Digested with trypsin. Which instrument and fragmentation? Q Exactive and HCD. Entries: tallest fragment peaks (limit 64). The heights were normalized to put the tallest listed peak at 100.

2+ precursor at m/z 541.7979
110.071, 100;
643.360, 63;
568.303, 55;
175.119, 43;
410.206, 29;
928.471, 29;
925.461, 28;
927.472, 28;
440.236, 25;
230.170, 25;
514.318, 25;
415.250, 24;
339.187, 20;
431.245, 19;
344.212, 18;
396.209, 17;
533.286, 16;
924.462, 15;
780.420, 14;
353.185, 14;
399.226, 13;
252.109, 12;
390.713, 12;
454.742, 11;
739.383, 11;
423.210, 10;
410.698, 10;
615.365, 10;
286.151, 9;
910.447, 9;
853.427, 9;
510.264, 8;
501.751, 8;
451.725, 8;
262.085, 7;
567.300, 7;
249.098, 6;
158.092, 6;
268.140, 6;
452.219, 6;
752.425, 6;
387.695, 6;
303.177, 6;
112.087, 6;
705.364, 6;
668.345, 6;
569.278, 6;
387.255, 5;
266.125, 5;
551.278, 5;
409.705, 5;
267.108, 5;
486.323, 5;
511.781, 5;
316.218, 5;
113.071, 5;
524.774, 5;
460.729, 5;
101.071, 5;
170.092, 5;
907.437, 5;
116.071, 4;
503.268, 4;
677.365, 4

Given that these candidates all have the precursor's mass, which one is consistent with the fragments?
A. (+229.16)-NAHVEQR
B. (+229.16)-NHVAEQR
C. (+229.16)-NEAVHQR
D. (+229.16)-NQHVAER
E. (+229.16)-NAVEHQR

(+229.16)-NAVEHQR, candidate E.

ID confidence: near certain, 99%
Fragment assignments:
101.071: imm(Q)
110.071: imm(H)
112.087: imm(R-NH3)
158.092: y1-NH3+
175.119: y1+
230.170: intact tag
249.098: int. EH-H2O
266.125: int. HQ
267.108: int. EH
286.151: y2-NH3+
303.177: y2+
316.218: a1+
344.212: b1+
387.255: a2+
390.713: b5++
415.250: b2+
423.210: y3-NH3+
440.236: y3+
454.742: b6++
486.323: a3+
514.318: b3+
533.286: precursor-NH3++
569.278: y4+
615.365: a4+
643.360: b4+
668.345: y5+
739.383: y6+
752.425: a5+
780.420: b5+